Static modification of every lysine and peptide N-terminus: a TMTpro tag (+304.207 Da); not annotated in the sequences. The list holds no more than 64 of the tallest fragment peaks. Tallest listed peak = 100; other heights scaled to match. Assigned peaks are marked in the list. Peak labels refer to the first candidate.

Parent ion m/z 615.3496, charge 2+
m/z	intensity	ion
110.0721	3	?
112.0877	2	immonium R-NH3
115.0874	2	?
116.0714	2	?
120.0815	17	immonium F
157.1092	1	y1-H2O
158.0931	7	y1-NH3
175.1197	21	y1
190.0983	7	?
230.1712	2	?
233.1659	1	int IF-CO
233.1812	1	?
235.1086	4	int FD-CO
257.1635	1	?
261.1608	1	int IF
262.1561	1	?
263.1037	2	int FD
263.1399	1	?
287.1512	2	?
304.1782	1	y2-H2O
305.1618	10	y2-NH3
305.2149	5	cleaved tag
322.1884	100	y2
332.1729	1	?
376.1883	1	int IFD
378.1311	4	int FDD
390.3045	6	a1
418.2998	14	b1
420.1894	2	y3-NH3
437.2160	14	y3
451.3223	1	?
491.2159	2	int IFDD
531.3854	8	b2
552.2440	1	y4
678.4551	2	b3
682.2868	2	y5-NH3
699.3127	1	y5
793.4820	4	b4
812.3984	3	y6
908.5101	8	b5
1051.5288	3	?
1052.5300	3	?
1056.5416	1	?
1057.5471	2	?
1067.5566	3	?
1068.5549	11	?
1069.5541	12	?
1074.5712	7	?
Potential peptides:
1) IIFDDFR (firm)
Modifications: only the fixed ones; Mass error: +5.7 ppm; Explained intensity: 79%; Bond coverage: 6 of 6; Organism: Mus musculus; Observed mass: 1228.685 Da; Residues the ladder does not order: none

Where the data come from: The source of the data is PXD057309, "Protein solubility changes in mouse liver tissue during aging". Organism: Mus musculus. Experimental condition: run type: fraction series; material: liver; fraction: 48. For digestion, trypsin was used. MS/MS on Orbitrap Exploris 480, fragmentation by HCD.